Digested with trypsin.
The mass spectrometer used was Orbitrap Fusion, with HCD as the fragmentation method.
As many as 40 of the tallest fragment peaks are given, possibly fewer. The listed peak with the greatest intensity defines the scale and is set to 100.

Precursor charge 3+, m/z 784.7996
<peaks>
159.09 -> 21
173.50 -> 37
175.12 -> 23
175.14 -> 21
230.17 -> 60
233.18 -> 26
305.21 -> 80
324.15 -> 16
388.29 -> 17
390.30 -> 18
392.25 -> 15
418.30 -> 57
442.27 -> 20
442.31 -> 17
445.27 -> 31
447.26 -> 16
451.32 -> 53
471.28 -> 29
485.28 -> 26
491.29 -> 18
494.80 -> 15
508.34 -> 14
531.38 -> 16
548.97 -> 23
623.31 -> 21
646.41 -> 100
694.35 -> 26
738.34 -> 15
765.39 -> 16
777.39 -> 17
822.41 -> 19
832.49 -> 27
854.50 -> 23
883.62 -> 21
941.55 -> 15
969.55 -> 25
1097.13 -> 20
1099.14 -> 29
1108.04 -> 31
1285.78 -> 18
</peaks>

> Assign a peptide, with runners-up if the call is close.
1. (tmtpro)-ILDWHVANTDK(tmtpro)K(tmtpro) (0.99)

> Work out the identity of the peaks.
159.09: imm W
305.21: intact tag
390.30: a1
418.30: b1
442.31: y2++
451.32: y1
485.28: b5++
531.38: b2
646.41: b3
832.49: b4
883.62: y2
941.55: a5
969.55: b5

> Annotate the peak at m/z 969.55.
The m/z 969.55 peak is b5, meaning the first 5 residues (ILDWH), charge 1+.

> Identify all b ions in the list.
b1, b2, b3, b4 and b5.

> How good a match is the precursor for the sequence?
The computed m/z is 784.8000; the error is therefore -0.6 ppm.

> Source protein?
Transaldolase (Taldo1, Q9EQS0), residues 193 to 204.